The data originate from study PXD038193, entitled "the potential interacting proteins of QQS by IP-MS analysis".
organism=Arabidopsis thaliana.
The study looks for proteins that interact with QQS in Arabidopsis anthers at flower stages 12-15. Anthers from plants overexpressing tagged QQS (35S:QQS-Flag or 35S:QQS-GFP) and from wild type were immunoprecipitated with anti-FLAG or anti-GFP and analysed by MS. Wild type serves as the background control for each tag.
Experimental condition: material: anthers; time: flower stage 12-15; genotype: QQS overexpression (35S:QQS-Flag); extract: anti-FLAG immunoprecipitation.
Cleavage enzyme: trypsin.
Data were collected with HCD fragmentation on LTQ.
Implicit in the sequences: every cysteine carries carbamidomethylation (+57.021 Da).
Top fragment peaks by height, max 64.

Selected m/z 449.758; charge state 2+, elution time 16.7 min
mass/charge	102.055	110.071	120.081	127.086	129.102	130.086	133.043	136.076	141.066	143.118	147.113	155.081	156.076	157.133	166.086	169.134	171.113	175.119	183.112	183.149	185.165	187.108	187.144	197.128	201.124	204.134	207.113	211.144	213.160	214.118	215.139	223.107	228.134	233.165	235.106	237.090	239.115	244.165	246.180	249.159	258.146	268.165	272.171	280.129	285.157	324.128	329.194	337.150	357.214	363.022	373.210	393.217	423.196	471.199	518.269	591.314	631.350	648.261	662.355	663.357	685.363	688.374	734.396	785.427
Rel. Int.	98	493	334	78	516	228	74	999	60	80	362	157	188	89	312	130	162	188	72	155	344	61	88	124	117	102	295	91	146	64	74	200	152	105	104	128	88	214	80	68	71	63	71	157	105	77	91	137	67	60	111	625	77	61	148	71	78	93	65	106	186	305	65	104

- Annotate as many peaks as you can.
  {"y1 +R": 175.119, "y4 +TQN": 518.269, "y5 +L": 631.350, "y6 +G": 688.374, "y7 +P": 785.427, "y7^2": 393.217, "b2 +LP": 211.144, "b3 +G": 268.165, "a2": 183.149}

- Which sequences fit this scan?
  LPGLTQNR, 95%

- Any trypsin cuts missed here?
  The peptide contains none.